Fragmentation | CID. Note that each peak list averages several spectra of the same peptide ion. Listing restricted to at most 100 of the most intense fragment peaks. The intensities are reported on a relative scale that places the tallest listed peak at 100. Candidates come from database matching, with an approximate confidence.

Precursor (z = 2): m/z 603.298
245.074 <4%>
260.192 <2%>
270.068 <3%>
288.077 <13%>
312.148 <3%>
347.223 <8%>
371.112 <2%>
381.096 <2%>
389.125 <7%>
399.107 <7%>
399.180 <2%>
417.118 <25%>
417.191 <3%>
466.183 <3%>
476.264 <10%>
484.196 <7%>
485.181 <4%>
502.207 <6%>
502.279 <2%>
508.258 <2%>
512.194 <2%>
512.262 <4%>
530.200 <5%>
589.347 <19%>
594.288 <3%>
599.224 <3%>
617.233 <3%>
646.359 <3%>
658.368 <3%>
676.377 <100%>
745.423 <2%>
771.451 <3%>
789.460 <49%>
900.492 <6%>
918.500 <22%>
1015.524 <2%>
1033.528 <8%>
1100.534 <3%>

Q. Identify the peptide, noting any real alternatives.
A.
- DGDEISLESLK, 99%

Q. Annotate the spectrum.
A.
245.074: int(DE)
260.192: y2
270.068: b3-18
288.077: b3
347.223: y3
389.125: a4
399.107: b4-18
417.118: b4
417.191: int(SLES)
476.264: y4
502.207: a5
508.258: y9-18^2
512.194: b5-18
530.200: b5
589.347: y5
594.288: precursor-18^2
599.224: b6-18
617.233: b6
658.368: y6-18
676.377: y6
771.451: y7-18
789.460: y7
900.492: y8-18
918.500: y8
1015.524: y9-18
1033.528: y9

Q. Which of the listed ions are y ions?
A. y2, y3, y4, y5, y6, y7, y8 and y9.